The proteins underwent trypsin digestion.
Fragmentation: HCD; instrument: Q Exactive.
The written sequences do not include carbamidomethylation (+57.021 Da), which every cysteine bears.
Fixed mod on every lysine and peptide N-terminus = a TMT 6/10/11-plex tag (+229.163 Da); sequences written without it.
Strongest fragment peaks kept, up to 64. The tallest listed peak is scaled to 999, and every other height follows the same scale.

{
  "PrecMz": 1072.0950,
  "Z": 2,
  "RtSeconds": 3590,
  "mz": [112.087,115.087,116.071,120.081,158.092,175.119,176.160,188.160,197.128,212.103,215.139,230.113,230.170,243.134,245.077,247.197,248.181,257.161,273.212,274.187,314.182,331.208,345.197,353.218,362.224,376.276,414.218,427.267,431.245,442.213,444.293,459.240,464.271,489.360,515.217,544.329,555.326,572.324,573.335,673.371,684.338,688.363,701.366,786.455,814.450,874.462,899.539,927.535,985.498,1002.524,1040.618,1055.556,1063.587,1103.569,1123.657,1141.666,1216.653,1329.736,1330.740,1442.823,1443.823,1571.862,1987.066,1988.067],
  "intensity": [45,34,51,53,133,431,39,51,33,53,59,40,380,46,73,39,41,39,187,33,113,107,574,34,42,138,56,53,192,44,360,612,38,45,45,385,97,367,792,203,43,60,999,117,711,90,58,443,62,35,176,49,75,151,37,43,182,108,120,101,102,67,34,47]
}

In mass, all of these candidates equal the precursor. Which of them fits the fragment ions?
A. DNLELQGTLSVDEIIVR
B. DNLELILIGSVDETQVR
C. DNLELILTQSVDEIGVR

DNLELILTQSVDEIGVR, listed as C.

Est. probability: 99%
Peak annotations:
ion	m/z
Imm-R-NH3	112.087
y1-NH3	158.092
y1	175.119
internal LT-H2O	197.128
internal TQ-H2O	212.103
internal LT	215.139
internal TQ	230.113
whole tag	230.170
internal LE	243.134
internal DE	245.077
y2-NH3	257.161
y2	274.187
y3-NH3	314.182
y3	331.208
b1	345.197
y4-NH3	427.267
a2	431.245
b2-NH3	442.213
y4	444.293
b2	459.240
a3	544.329
y5-H2O	555.326
b3	572.324
y5	573.335
a4	673.371
b4-NH3	684.338
y6	688.363
b4	701.366
a5	786.455
b5	814.450
y8	874.462
a6	899.539
b6	927.535
y9-NH3	985.498
y9	1002.524
b7	1040.618
precursor-NH3++	1063.587
y10	1103.569
b8-H2O	1123.657
b8	1141.666
y11	1216.653
y12	1329.736
y12 13C	1330.740
y13	1442.823
y13 13C	1443.823
y14	1571.862